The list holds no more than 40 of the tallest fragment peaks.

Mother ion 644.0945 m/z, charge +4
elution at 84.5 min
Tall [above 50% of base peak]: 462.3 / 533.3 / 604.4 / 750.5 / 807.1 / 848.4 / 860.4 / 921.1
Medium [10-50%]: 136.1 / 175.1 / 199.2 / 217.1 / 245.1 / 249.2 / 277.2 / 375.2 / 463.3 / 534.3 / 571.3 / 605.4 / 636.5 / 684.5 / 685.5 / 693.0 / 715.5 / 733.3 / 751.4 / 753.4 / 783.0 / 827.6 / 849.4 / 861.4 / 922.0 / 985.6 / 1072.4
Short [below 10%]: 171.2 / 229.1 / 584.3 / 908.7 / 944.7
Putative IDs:
* YIADRQLPDKAIDLIDEAASSIR - 99%
Mods: none; Elemental formula: C112H185N31O38; Calculated mass: 2572.3497 Da; Error: -0.3 ppm; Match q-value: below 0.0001; Residues whose order the peaks leave open: Y1-I2, A3-L7, P8-D9, K10-A11, S21-I22
Annotated peaks:
- 175.1: y1
- 375.2: y3
- 462.3: y4
- 533.3: y5
- 604.4: y6
- 733.3: y7
- 848.4: y8
- 277.2: b2
- 860.4: b7
- 1072.4: b9
- 636.5: b11++
- 693.0: b12++
- 750.5: b13++
- 807.1: b14++
- 921.1: b16++
- 985.6: b17++
- 249.2: a2
- 136.1: immonium Y
- 534.3: y5 M+1
- 605.4: y6 M+1
- 849.4: y8 M+1
- 861.4: b7 M+1

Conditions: The digestion used trypsin. Acquired on Orbitrap Fusion with HCD. Expect fragment mass errors of up to 0.5 m/z.